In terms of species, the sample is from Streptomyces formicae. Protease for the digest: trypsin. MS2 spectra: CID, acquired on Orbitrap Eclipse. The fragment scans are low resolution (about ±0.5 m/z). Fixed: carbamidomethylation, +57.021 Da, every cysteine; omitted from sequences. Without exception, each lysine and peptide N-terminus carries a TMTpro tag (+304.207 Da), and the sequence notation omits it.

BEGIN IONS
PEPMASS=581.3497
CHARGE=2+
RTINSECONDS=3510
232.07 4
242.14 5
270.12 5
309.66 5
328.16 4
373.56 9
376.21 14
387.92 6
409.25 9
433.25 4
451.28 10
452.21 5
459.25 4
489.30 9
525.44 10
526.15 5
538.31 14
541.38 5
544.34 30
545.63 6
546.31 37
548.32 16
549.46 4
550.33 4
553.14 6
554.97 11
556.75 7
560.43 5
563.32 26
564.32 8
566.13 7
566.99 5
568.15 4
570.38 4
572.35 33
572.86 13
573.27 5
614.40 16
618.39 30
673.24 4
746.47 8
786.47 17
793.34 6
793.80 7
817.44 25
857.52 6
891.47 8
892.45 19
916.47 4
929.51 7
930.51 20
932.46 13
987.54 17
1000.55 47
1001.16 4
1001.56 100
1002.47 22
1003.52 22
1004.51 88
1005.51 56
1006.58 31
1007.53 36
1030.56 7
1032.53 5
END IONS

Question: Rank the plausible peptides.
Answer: ALEQAIGR (confidence 99%)

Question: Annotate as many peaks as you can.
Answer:
232.07,y2
376.21,b1
489.30,b2
544.34,y5
572.35,prec-H2O 2+
618.39,b3
673.24,y6
746.47,b4
786.47,y7
817.44,b5
930.51,b6
987.54,b7

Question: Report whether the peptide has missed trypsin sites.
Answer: There are none.

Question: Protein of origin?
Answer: L-cysteine desulfhydrase Cds1 (cds1, A0ABY3WN35), residues 289 to 296.

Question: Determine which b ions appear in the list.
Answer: b1, b2, b3, b4, b5, b6 and b7.